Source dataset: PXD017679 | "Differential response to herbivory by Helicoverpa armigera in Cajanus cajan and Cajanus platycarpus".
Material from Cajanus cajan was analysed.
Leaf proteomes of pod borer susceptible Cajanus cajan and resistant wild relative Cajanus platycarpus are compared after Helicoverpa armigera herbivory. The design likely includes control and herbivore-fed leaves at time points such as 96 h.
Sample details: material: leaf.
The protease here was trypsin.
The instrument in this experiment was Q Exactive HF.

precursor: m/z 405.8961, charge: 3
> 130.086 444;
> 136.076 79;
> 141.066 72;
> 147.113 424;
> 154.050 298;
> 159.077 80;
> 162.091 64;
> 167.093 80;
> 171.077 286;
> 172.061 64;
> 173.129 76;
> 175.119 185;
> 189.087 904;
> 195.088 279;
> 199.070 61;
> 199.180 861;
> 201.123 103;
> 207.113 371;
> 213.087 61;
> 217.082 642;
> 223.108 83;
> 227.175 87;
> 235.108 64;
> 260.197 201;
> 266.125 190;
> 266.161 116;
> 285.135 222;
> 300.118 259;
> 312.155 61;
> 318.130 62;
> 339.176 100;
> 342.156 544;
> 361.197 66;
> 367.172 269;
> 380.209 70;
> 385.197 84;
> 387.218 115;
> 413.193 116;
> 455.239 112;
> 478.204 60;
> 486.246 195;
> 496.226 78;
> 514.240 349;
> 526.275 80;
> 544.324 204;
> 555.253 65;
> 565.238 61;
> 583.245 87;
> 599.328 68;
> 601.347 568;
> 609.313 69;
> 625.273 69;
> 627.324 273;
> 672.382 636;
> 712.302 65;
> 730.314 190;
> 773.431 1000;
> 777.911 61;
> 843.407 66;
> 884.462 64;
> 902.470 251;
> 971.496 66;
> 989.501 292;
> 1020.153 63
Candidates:
1. ILSETAGHFLK - 99%
Molecular formula: C56H90N14O16; Calculated monoisotopic mass: 1214.6659 Da; Residues the ladder does not order: H8-F9
What each peak is: 773.431 y7+, 189.087 int(SE-CO), 199.180 a2+, 217.082 int(SE), 672.382 y6+, 601.347 y5+, 342.156 int(GHF), 130.086 y1-NH3+, 147.113 y1+, 989.501 y9+, 195.088 int(GH), 367.172 int(TAGH), 300.118 int(SET-H2O), 902.470 y8+, 285.135 int(HF), 544.324 y4+, 260.197 y2+, 486.246 y9-H2O++, 266.125 int(AGH), 413.193 int(AGHF), 387.218 y7++, 455.239 int(GHFL), 201.123 int(LS), 227.175 b2+, 167.093 int(GH-CO), 173.129 int(LS-CO), 971.496 y9-H2O+, 884.462 y8-H2O+, 318.130 int(SET), 199.070 int(SE-H2O)